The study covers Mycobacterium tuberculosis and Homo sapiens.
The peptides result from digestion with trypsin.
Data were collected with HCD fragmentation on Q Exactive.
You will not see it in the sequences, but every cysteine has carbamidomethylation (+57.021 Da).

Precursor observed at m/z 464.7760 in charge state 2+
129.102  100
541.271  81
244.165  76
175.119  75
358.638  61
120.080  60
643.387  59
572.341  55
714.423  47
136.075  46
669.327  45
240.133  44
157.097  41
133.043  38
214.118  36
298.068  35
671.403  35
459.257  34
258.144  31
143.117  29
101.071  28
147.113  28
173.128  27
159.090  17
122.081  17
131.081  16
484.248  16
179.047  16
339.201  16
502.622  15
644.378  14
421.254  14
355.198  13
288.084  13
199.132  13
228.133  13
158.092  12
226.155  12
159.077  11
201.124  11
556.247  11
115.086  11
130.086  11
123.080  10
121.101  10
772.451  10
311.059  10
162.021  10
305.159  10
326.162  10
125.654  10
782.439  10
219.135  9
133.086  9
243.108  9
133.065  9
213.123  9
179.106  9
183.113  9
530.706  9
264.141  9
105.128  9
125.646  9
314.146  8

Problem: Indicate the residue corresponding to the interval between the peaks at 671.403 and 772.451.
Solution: Gap: 101.048 | Match: threonine (T) | Residue mass: 101.048

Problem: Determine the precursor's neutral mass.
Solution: From (m/z − 1.00728) × 2 we get 927.537 Da.

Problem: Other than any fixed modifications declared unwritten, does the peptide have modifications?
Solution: Yes, the peptide has carbamylation on the N-terminus.

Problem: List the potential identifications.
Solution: [+43.0058]-LTPEAKVK (confidence 0.85)

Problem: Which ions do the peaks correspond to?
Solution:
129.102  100 a1
541.271  81 ?
244.165  76 ?
175.119  75 ?
358.638  61 ?
120.080  60 ?
643.387  59 ?
572.341  55 ?
714.423  47 ?
136.075  46 ?
669.327  45 ?
240.133  44 b2-H2O
157.097  41 b1
133.043  38 ?
214.118  36 ?
298.068  35 ?
671.403  35 y6
459.257  34 ?
258.144  31 b2
143.117  29 ?
101.071  28 ?
147.113  28 y1
173.128  27 ?
159.090  17 ?
122.081  17 ?
131.081  16 ?
484.248  16 ?
179.047  16 ?
339.201  16 ?
502.622  15 ?
644.378  14 ?
421.254  14 ?
355.198  13 b3
288.084  13 ?
199.132  13 ?
228.133  13 ?
158.092  12 ?
226.155  12 ?
159.077  11 ?
201.124  11 ?
556.247  11 ?
115.086  11 ?
130.086  11 y1-NH3
123.080  10 ?
121.101  10 ?
772.451  10 y7
311.059  10 ?
162.021  10 ?
305.159  10 ?
326.162  10 ?
125.654  10 ?
782.439  10 b7
219.135  9 ?
133.086  9 ?
243.108  9 ?
133.065  9 ?
213.123  9 ?
179.106  9 ?
183.113  9 ?
530.706  9 ?
264.141  9 ?
105.128  9 ?
125.646  9 ?
314.146  8 ?